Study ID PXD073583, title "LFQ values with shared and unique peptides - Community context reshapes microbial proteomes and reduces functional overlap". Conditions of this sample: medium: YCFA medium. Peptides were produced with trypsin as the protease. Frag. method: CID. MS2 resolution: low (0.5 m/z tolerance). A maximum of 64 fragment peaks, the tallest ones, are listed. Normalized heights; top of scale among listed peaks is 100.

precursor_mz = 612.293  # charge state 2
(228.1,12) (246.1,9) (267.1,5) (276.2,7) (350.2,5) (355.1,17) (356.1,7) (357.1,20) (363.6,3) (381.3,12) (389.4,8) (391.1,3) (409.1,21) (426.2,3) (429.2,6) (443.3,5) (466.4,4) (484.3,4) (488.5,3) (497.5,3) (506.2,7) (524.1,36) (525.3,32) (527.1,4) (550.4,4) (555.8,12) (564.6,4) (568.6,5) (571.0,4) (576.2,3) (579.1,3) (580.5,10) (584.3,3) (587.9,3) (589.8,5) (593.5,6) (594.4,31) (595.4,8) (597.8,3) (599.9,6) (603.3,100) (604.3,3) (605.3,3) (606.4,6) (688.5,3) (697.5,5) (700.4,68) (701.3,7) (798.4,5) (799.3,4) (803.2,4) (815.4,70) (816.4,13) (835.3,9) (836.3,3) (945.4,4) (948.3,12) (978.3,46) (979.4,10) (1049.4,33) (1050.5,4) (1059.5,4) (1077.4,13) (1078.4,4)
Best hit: SSAYDPDVIEK
Conf.: 99%
Competing matches: n/a
PTMs: none | Formula: C53H82N12O21 | Theoretical neutral mass: 1222.5717 Da | Share of listed intensity explained: 51% | Bond coverage: 7 of 10 | From protein: Permease (SAMN02745229_03969, A0A1M6FTV0) | Protein positions: 356-366 | Order not shown by the fragments: P6-V8
Matched peaks: 228.1 (b3-H2O), 246.1 (b3), 276.2 (y2), 381.3 (a4), 391.1 (b4-H2O), 409.1 (b4), 524.1 (b5), 700.4 (y6), 701.3 (y6 isotope), 815.4 (y7), 816.4 (y7 isotope), 835.3 (b8), 836.3 (b8 isotope), 948.3 (b9), 978.3 (y8), 979.4 (y8 isotope), 1049.4 (y9), 1050.5 (y9 isotope), 1059.5 (b10-H2O), 1077.4 (b10), 1078.4 (b10 isotope)